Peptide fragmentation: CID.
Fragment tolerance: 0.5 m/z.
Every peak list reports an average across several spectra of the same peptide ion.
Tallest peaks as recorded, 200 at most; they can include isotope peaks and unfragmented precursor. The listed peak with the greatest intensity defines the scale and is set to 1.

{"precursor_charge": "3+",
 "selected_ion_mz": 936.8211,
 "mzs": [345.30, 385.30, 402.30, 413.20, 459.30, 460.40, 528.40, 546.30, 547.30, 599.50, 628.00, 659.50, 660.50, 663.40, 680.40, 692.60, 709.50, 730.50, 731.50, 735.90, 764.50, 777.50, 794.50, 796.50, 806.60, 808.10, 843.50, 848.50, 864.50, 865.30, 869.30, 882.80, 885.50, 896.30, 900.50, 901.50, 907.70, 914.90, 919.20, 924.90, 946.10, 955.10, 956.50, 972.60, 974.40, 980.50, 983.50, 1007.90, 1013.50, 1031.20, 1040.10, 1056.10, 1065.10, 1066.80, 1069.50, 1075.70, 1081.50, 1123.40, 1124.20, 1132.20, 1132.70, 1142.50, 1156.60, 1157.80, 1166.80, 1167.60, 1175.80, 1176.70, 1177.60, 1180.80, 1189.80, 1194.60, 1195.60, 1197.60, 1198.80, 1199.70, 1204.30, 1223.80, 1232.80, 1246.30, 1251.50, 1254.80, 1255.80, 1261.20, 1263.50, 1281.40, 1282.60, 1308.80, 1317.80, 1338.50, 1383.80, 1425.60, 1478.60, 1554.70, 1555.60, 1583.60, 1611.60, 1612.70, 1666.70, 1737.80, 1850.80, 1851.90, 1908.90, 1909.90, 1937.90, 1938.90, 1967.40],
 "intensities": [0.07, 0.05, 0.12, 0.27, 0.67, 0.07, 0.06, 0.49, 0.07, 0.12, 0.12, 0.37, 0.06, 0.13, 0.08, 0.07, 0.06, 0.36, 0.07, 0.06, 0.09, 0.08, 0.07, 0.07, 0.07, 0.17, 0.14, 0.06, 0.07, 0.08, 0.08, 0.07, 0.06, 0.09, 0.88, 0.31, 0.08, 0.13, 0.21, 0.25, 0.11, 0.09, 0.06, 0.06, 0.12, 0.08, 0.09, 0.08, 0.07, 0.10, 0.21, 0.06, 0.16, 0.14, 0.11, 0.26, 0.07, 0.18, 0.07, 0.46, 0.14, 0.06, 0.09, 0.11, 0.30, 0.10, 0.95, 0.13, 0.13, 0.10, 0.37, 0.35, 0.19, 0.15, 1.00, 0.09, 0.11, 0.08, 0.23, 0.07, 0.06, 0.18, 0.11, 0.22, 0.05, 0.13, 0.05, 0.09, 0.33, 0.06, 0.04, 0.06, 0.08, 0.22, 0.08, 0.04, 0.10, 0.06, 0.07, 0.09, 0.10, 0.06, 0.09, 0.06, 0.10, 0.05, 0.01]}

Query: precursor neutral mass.
Taking the proton mass 1.00728 off the m/z and then multiplying by 3 gives 2807.441 Da.

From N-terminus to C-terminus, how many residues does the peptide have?
Residue count: 30.

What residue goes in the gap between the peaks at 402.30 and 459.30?
The interval measures 57.00 and matches glycine (G), residue mass 57.02.

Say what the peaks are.
* 345.30 = y3 +GLR
* 402.30 = y4 +G
* 459.30 = y5 +G
* 546.30 = y6 +S
* 659.50 = y7 +L
* 730.50 = y8 +A
* 843.50 = y9 +I
* 900.50 = y10 +G
* 1013.50 = y11 +I
* 1197.60 = y13 +PS
* 599.50 = y13^2+
* 1254.80 = y14 +G
* 628.00 = y14^2+
* 1383.80 = y15 +E
* 692.60 = y15^2+
* 735.90 = y16^2+ +S
* 764.50 = y17^2+ +G
* 808.10 = y18^2+ +S
* 864.50 = y19^2+ +L
* 914.90 = y20^2+ +T
* 972.60 = y21^2+ +D
* 1007.90 = y22^2+ +A
* 1065.10 = y23^2+ +N
* 1198.80 = y26^2+ +PGL
* 413.20 = b4
* 680.40 = b7 +PGL
* 794.50 = b8 +N
* 980.50 = b10 +AD
* 1081.50 = b11 +T
* 1194.60 = b12 +L
* 1425.60 = b15 +SGS
* 1554.70 = b16 +E
* 806.60 = b17^2+ +G
* 1908.90 = b20 +PSI
* 955.10 = b20^2+
* 983.50 = b21^2+ +G
* 1040.10 = b22^2+ +I
* 1075.70 = b23^2+ +A
* 1132.20 = b24^2+ +L
* 1175.80 = b25^2+ +S
* 1204.30 = b26^2+ +G
* 1232.80 = b27^2+ +G
* 1261.20 = b28^2+ +G
* 1317.80 = b29^2+ +L
* 1056.10 = y23-H2O^2+
* 1189.80 = y26-H2O^2+
* 1246.30 = y27-H2O^2+
* 663.40 = b7-NH3
* 848.50 = b9-NH3
* 1177.60 = b12-NH3
* 946.10 = b20-H2O^2+
* 974.40 = b21-H2O^2+
* 1031.20 = b22-H2O^2+
* 1066.80 = b23-H2O^2+
* 1166.80 = b25-H2O^2+
* 1223.80 = b27-H2O^2+
* 1308.80 = b29-H2O^2+
* 460.40 = y5 iso1
* 547.30 = y6 iso1
* 660.50 = y7 iso1
* 731.50 = y8 iso1
* 901.50 = y10 iso1
* 1195.60 = b12 iso1
* 1255.80 = y14 iso1
* 1555.60 = b16 iso1
* 1909.90 = b20 iso1

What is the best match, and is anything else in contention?
#1 NANLPGLNADTLSGSEGPSIGIALSGGGLR (0.99)

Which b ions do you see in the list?
b4, b7, b8, b10, b11, b12, b15, b16, b17, b20, b21, b22, b23, b24, b25, b26, b27, b28 and b29.